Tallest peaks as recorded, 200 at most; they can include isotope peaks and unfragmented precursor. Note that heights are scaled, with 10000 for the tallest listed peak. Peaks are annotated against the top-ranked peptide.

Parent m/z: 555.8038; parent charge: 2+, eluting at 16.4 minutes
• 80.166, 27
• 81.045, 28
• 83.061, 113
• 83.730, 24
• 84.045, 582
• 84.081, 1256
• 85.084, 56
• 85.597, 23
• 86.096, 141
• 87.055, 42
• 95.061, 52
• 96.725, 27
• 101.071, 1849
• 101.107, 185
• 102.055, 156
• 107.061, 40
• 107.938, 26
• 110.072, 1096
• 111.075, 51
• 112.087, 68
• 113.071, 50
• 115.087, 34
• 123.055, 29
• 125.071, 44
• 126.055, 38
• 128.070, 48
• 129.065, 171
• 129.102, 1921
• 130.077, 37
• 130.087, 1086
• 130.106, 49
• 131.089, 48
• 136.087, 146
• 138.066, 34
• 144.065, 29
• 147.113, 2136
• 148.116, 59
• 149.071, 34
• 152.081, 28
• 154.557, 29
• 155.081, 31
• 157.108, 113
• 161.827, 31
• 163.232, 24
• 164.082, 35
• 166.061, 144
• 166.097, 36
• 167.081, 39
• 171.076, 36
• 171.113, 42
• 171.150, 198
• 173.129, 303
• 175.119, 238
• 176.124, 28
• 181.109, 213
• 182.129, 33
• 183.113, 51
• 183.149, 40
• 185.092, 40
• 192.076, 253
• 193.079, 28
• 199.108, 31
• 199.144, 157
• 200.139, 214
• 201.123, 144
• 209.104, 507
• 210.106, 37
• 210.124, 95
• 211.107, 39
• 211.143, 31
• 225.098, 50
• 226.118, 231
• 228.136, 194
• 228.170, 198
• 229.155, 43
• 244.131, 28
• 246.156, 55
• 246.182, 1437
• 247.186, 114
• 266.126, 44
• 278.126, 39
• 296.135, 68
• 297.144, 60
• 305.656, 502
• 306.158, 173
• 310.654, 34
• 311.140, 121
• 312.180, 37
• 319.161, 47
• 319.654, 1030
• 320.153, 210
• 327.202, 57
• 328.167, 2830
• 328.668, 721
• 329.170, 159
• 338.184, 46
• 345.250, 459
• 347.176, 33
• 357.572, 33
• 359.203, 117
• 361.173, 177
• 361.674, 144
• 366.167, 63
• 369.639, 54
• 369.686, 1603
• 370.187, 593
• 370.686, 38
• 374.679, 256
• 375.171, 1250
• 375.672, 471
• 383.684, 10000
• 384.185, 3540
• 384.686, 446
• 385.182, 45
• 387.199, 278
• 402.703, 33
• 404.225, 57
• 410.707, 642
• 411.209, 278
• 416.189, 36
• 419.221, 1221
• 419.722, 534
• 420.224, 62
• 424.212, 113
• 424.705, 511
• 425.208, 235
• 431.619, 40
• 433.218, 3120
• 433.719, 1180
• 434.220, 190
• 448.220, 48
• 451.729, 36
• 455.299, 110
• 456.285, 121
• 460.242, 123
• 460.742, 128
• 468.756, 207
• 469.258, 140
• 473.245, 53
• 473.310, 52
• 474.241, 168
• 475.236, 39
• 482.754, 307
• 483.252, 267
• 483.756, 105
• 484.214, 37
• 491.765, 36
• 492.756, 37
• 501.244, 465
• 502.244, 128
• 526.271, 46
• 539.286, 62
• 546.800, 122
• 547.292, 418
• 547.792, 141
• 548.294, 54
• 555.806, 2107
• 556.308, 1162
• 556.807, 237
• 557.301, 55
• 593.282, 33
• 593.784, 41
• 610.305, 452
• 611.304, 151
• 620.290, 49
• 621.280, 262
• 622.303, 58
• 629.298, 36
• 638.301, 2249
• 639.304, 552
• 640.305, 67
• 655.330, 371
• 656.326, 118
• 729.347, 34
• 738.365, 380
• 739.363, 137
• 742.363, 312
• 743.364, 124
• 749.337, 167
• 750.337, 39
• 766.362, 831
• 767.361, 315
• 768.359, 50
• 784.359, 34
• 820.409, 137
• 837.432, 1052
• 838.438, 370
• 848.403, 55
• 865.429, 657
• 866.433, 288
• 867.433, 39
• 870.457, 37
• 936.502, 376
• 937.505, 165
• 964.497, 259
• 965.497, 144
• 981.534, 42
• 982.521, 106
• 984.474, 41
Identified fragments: y1 at 147.113, y2 at 246.182, y3 at 345.250, y4 at 473.310, b3 at 387.199, b4 at 501.244, b5 at 638.301, b5^2+ at 319.654, b6 at 766.362, b6^2+ at 383.684, b7 at 865.429, b7^2+ at 433.218, b8 at 964.497, b8^2+ at 482.754, y1-H2O at 129.102, y1-NH3 at 130.087, y2-H2O at 228.170, y2-NH3 at 229.155, y4-H2O at 455.299, y4-NH3 at 456.285, b4-NH3 at 484.214, b5-H2O at 620.290, b5-NH3 at 621.280, b5-NH3^2+ at 311.140, b6-NH3 at 749.337, b6-H2O^2+ at 374.679, b6-NH3^2+ at 375.171, b7-NH3 at 848.403, b7-H2O^2+ at 424.212, b7-NH3^2+ at 424.705, b8-NH3^2+ at 474.241, a3 at 359.203, a4 at 473.245, a5 at 610.305, a6 at 738.365, a7 at 837.432, a8 at 936.502, prec-H2O^2+ at 546.800, prec-NH3^2+ at 547.292, prec^2+ at 555.806, int VV-CO at 171.150, int VV at 199.144, int QV-CO at 200.139, int QV at 228.136, int HQ at 266.126, int QVV at 327.202, immonium E-H2O at 84.045, immonium K-NH3 at 84.081, immonium N at 87.055, immonium Q at 101.071, immonium K at 101.107, immonium E at 102.055, immonium H at 110.072, immonium R-NH3 at 112.087, immonium K-NH3 iso1 at 85.084, immonium H iso1 at 111.075, y1-H2O iso1 at 130.106, y1-NH3 iso1 at 131.089, y1 iso1 at 148.116, y2 iso1 at 247.186, b5^2+ iso1 at 320.153, b6-NH3^2+ iso1 at 375.672, b6^2+ iso1 at 384.185, b6^2+ iso2 at 384.686, b7-NH3^2+ iso1 at 425.208, b7^2+ iso1 at 433.719, b7^2+ iso2 at 434.220, b8^2+ iso1 at 483.252, b8^2+ iso2 at 483.756, b4 iso1 at 502.244, prec-NH3^2+ iso1 at 547.792, prec-NH3^2+ iso2 at 548.294, prec^2+ iso1 at 556.308, prec^2+ iso2 at 556.807, a5 iso1 at 611.304, b5 iso1 at 639.304, b5 iso2 at 640.305, a6 iso1 at 739.363, b6-NH3 iso1 at 750.337, b6 iso1 at 767.361, b6 iso2 at 768.359, a7 iso1 at 838.438, b7 iso1 at 866.433, b7 iso2 at 867.433, a8 iso1 at 937.505, b8 iso1 at 965.497
Top hit: RTENHQVVK
Certainty: 0.99
Modifications: none
Monoisotopic mass: 1109.5942 Da
Precursor mass error: -1.0 ppm
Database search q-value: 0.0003
Protein match: Cell division control protein 24 (CDC24, P11433)
Location: 457-465
Species: Saccharomyces cerevisiae
Order taken from the database: R1-E3
Further peaks fit a co-eluting peptide: AHSIASDNKSSQQHR/3 at m/z 555.94, with y1 at 175.119, b2 at 209.104, b3 at 296.135, y2 at 312.180, y5 at 655.330, y6 at 742.363, y7 at 870.457

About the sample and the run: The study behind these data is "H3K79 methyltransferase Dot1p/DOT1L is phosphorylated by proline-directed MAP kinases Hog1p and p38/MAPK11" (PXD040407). The sample under study is from Saccharomyces cerevisiae. Cleavage enzyme: trypsin. Tandem mass spectra were obtained on Q Exactive HF.